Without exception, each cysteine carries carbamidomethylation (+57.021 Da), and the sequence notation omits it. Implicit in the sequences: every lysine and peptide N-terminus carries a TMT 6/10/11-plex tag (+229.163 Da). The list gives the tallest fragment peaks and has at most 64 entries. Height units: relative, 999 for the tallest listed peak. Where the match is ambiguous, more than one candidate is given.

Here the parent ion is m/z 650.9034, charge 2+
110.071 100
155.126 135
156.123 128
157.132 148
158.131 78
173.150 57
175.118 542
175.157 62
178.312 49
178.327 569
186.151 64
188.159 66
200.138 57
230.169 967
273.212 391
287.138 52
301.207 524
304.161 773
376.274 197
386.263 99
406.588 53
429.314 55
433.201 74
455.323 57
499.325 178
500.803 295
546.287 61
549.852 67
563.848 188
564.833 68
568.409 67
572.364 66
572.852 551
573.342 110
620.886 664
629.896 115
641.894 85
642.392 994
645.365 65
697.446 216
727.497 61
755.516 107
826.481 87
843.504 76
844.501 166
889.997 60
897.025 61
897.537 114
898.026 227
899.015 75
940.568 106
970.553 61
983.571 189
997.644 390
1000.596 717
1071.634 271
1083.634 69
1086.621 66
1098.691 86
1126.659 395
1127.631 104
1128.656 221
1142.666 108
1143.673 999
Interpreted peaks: 175.118 is y1 | 304.161 is y2 | 433.201 is y3 | 546.287 is y4 | 1000.596 is y6 | 500.803 is y6++ | 301.207 is b1 | 755.516 is b3 | 997.644 is b5 | 499.325 is b5++ | 563.848 is b6++ | 287.138 is y2-NH3 | 983.571 is y6-NH3 | 273.212 is a1 | 641.894 is parent-H2O++ | 642.392 is parent-NH3++ | 697.446 is int(PKLE) | 826.481 is int(PKLEE) | 230.169 is cleaved tag
Interpretation: APKLEER
Confidence: strong
PTMs: only the fixed ones
Chemical formula: C52[13C]8H103N13[15N]2O16
Calculated mass: 1299.7916 Da
Error: +0.5 ppm
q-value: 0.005
Source protein: Glutaredoxin-3 (GLRX3, O76003)
Taxon: Homo sapiens

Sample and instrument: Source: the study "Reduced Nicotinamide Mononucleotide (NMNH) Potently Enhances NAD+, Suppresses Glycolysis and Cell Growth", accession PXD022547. The analysed material came from Homo sapiens. The sample: material: cultured cells. The proteins had been digested by trypsin. Measured on Orbitrap Fusion Lumos (HCD).